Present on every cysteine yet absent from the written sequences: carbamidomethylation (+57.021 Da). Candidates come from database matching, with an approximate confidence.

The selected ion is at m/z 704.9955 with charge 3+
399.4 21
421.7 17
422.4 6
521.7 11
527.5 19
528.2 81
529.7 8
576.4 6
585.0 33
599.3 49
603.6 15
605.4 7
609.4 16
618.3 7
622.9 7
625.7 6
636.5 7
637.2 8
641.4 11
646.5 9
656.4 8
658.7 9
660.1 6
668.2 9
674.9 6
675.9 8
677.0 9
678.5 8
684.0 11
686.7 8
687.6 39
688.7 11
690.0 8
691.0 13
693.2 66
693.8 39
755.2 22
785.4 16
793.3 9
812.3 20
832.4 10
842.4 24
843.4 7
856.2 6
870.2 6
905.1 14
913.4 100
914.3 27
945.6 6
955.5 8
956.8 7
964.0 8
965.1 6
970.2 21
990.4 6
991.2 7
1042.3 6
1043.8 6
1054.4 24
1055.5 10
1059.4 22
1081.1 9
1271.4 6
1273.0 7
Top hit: WTSDDKVINPN(deam)GWAESHR (confidence 98%)
Mods: deamidation on N11
Elemental formula: C92H133N27O31
Peaks accounted for: 399.4 -> y(3), 421.7 -> y(7)++, 527.5 -> y(9)++, 528.2 -> y(4), 585.0 -> y(10)++, 599.3 -> y(5), 605.4 -> b(5), 609.4 -> y(16)+++, 636.5 -> b(11)++, 641.4 -> y(11)++, 691.0 -> y(12)++, 755.2 -> y(13)++, 785.4 -> y(6), 793.3 -> b(14)++, 812.3 -> y(14)++, 832.4 -> b(7), 842.4 -> y(7), 843.4 -> y(7) 13C, 870.2 -> y(15)++, 913.4 -> y(16)++, 945.6 -> b(8), 964.0 -> y(17)++, 970.2 -> b(17)++, 1054.4 -> y(9), 1055.5 -> y(9) 13C, 1059.4 -> b(9), 1271.4 -> b(11)

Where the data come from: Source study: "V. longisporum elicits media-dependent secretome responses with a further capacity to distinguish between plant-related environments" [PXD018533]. Source organism: Verticillium longisporum. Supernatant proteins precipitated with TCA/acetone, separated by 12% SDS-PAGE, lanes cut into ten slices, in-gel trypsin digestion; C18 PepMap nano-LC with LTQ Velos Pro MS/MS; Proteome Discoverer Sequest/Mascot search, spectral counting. Experimental condition: strain: Vl43; material: culture supernatant (exoproteome); medium: simulated xylem medium; time: 4 days in test medium after 4 days pre-culture. The peptides come from proteins digested with trypsin. Spectra were acquired by CID fragmentation; the instrument was LTQ Orbitrap Velos. Expect fragment mass errors of up to 0.5 m/z.